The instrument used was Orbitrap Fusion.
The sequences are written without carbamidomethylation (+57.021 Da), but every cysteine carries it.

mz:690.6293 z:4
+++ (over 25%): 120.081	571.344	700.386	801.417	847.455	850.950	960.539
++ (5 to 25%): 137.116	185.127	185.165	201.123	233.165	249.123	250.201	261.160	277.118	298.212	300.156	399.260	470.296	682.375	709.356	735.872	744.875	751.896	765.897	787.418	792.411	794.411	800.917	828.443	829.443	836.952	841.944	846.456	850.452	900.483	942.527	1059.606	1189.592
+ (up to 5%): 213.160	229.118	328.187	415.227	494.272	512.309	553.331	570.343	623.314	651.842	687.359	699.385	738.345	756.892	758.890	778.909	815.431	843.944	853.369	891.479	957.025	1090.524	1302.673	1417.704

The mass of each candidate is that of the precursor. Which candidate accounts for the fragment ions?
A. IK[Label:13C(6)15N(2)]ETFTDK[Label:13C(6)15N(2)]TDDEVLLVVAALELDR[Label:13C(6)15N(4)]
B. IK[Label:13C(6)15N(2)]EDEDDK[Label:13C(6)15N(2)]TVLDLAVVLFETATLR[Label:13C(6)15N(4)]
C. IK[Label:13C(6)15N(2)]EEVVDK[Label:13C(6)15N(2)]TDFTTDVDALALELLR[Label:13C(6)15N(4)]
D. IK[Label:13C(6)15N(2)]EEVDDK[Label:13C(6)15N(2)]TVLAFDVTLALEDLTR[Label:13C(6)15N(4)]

B

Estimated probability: 99%
Peak annotations:
- 185.127: y1
- 298.212: y2
- 399.260: y3
- 470.296: y4
- 571.344: y5
- 700.386: y6
- 847.455: y7
- 960.539: y8
- 1059.606: y9
- 250.201: b2
- 494.272: b4
- 623.314: b5
- 738.345: b6
- 853.369: b7
- 1090.524: b9
- 1189.592: b10
- 1302.673: b11
- 651.842: b11^2+
- 1417.704: b12
- 709.356: b12^2+
- 765.897: b13^2+
- 801.417: b14^2+
- 850.950: b15^2+
- 900.483: b16^2+
- 957.025: b17^2+
- 553.331: y5-18
- 682.375: y6-18
- 829.443: y7-18
- 415.227: y7-18^2+
- 942.527: y8-18
- 756.892: b13-18^2+
- 792.411: b14-18^2+
- 841.944: b15-18^2+
- 891.479: b16-18^2+
- 185.165: int. VL-28
- 201.123: int. TV
- 213.160: int. VL
- 229.118: int. LD
- 233.165: int. LF-28
- 249.123: int. FE-28
- 261.160: int. LF
- 277.118: int. FE
- 300.156: int. DLA
- 328.187: int. VLD
- 120.081: imm(F)